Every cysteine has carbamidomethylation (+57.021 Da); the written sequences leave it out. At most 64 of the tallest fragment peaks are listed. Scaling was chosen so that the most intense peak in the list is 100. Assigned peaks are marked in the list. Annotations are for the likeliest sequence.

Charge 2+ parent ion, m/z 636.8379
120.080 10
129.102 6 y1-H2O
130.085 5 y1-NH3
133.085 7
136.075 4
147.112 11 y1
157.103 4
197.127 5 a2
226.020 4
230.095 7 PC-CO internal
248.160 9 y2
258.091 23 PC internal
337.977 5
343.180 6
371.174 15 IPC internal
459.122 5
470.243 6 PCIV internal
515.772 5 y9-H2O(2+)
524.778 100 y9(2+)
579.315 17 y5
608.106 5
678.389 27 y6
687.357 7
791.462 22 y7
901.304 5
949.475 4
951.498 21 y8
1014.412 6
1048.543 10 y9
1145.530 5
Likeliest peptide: (-17.03)-QIPCIVSMLTK
Confidence: near certain, 99%
Formula: C56H97N13O16S2; Monoisotopic mass: 1271.6618 Da; Precursor error: -0.4 ppm; Matched intensity: 79%; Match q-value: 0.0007; Source protein: Caspase-3 (CASP3, P42574); Location: 261-271; Observed mass: 1271.661 Da; Stretches of unproven order: Q1-I2, S7-L9

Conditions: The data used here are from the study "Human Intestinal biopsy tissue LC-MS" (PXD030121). Species of origin: Homo sapiens. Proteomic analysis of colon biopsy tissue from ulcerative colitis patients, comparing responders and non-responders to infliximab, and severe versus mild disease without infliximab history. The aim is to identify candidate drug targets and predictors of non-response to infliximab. The sample: material: colon biopsy tissue; clinical group: severe ulcerative colitis; treatment: none (no infliximab history). Peptides were generated by digestion with trypsin. Data were collected with HCD fragmentation on Orbitrap Exploris 480.